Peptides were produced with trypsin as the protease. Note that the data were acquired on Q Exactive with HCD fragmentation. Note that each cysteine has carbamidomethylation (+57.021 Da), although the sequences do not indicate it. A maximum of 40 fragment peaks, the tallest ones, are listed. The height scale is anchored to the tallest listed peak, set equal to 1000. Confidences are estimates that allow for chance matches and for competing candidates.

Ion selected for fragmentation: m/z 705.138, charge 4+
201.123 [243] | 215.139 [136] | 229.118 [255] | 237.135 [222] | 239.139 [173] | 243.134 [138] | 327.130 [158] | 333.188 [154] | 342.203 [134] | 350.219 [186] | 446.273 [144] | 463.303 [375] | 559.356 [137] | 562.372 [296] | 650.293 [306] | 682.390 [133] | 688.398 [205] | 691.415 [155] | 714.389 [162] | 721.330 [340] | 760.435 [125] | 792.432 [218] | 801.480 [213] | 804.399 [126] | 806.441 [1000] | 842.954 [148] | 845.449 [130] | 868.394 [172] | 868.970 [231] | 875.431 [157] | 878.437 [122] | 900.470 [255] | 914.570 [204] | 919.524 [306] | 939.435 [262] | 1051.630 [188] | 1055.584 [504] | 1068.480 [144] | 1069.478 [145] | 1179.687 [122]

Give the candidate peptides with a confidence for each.
1) HVIIVEDIVDTGVTM(ox)QHLLELLSAR (99%)

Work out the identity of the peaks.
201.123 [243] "int(VT)" | 215.139 [136] "int(LE-CO)" | 229.118 [255] "int(VE)" | 237.135 [222] "b2" | 239.139 [173] "?" | 243.134 [138] "int(LE)" | 327.130 [158] "?" | 333.188 [154] "y3" | 342.203 [134] "int(IVE)" | 350.219 [186] "b3" | 446.273 [144] "y4" | 463.303 [375] "b4" | 559.356 [137] "y5" | 562.372 [296] "b5" | 650.293 [306] "?" | 682.390 [133] "y12-CH4SO++" | 688.398 [205] "y6" | 691.415 [155] "b6" | 714.389 [162] "y12++" | 721.330 [340] "?" | 760.435 [125] "y14-CH4SO++" | 792.432 [218] "y14++" | 801.480 [213] "y7" | 804.399 [126] "?" | 806.441 [1000] "b7" | 842.954 [148] "y15++" | 845.449 [130] "?" | 868.394 [172] "?" | 868.970 [231] "?" | 875.431 [157] "?" | 878.437 [122] "?" | 900.470 [255] "y16++" | 914.570 [204] "y8" | 919.524 [306] "b8" | 939.435 [262] "?" | 1051.630 [188] "y9" | 1055.584 [504] "?" | 1068.480 [144] "?" | 1069.478 [145] "?" | 1179.687 [122] "y10"

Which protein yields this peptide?
Hypoxanthine phosphoribosyltransferase (hpt, B5Y900, Coprothermobacter proteolyticus), residues 97 to 121.